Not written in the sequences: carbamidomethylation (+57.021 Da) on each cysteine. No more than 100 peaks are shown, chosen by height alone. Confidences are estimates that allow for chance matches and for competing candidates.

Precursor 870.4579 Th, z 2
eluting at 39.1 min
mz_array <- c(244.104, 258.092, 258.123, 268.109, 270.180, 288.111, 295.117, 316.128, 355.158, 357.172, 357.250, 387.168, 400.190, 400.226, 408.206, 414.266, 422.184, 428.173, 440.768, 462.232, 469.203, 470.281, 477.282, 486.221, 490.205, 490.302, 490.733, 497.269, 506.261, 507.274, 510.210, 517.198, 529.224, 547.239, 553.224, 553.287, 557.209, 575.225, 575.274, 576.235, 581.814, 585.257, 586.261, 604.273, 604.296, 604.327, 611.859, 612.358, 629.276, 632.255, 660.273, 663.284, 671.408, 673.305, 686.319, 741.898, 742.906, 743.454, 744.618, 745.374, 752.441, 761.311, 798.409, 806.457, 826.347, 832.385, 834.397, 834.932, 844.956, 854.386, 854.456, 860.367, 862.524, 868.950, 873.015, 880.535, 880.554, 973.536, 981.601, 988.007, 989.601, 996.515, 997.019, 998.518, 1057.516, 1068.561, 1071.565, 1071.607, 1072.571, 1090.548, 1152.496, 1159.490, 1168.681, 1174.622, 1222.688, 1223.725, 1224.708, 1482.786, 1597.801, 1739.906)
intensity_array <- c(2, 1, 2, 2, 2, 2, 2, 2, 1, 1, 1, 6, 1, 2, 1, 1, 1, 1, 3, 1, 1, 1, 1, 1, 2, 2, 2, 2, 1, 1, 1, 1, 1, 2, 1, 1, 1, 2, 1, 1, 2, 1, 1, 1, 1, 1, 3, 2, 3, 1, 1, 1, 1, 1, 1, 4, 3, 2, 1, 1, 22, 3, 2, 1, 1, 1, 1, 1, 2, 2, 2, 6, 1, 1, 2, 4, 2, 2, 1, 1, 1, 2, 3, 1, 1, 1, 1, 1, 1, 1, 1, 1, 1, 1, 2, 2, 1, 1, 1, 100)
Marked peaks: 400.226 is y(4), 752.441 is y(8), 880.535 is y(9) +K, 440.768 is y(9)^2, 490.302 is y(10)^2 +V, 1222.688 is y(12) +GW, 611.859 is y(12)^2, 1482.786 is y(14) +EM, 741.898 is y(14)^2, 834.932 is y(15)^2 +W, 258.123 is b(2) +AW, 387.168 is b(3) +E, 575.225 is b(5) +MG, 761.311 is b(6) +W, 860.367 is b(7) +V, 557.209 is b(5)-H2O, 486.221 is b(8)-NH3^2, 1739.906 is p, 612.358 is y(12)^2 13C
Proposed peptides: {"AWEMGWVKPLAAGPAR": 0.99}
Modifications: none
Chemical formula: C81H122N22O19S
Monoisotopic mass: 1738.8977 Da
Matched intensity: 59%
Backbone bonds with an ion: 9 of 15
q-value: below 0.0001
Order taken from the database: P9-A12, G13-R16

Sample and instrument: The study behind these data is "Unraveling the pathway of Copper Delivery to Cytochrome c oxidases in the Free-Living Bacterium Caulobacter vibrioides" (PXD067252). This one is from Caulobacter vibrioides NA1000. Experimental condition: strain: NA1000; material: whole cells. enzyme=trypsin. The peptides were measured on timsTOF Pro.